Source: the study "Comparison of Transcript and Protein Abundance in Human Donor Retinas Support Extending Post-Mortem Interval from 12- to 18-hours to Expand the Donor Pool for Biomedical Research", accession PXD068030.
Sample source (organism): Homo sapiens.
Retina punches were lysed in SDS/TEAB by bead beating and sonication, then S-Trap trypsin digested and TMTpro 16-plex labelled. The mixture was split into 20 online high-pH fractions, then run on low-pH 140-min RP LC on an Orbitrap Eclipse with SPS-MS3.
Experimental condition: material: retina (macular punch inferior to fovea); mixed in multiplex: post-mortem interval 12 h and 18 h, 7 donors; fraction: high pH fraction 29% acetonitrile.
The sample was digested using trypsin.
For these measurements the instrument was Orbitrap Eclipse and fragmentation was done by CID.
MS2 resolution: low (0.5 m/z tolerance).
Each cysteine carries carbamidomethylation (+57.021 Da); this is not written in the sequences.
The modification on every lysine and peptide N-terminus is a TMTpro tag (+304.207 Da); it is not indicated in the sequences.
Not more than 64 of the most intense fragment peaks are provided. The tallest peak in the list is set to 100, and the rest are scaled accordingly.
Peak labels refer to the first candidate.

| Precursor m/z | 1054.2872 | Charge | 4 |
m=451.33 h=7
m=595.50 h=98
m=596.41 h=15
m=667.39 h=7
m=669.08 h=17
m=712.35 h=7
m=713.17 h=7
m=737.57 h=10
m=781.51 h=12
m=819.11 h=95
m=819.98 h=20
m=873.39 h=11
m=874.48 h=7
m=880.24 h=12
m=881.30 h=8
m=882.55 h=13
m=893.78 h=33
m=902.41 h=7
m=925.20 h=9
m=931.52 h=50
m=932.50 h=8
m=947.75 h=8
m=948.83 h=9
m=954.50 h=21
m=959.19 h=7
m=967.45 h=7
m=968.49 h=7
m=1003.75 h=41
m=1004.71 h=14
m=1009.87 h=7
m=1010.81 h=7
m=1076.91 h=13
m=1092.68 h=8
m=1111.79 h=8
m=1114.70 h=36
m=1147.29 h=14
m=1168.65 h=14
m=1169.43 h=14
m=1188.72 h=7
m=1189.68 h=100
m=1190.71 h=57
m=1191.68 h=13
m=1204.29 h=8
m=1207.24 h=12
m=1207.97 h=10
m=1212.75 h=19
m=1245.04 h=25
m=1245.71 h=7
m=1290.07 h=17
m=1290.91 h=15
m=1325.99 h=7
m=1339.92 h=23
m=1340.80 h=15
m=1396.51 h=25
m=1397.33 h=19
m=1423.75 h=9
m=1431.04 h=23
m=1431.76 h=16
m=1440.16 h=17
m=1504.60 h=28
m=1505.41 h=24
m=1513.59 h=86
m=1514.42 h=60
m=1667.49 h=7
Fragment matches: 451.33 (y1 +K); 667.39 (y3 +SE); 781.51 (y4 +N); 882.55 (y5 +T); 1092.68 (y7 +PI); 1189.68 (y8 +P); 595.50 (y8^2); 669.08 (y9^2 +F); 1423.75 (y10 +S); 712.35 (y10^2); 737.57 (b10^2); 819.11 (b11^2 +Y); 947.75 (b13^2 +PC); 1204.29 (b18^2); 1339.92 (b21^2 +GDV); 1396.51 (b22^2 +I); 1440.16 (b23^2 +S); 1513.59 (b24^2 +F); 1212.75 (b8-18); 1290.07 (b20^2 or y21^2); 1431.04 (b23-18^2 or b23-17^2); 1190.71 (y8+i)
Match: YLHLLDGNENYPCLVDADGDVISFPPITNSEK 90%
Modified residues: only the fixed ones | Theoretical neutral mass: 4213.1175 Da | Matched intensity: 50% | Cleavages seen: 13 of 31 | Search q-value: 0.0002 | Protein: Leucine-rich repeat-containing protein 47 (LRRC47, Q8N1G4) | Protein positions: 438-469 | Taxon: Homo sapiens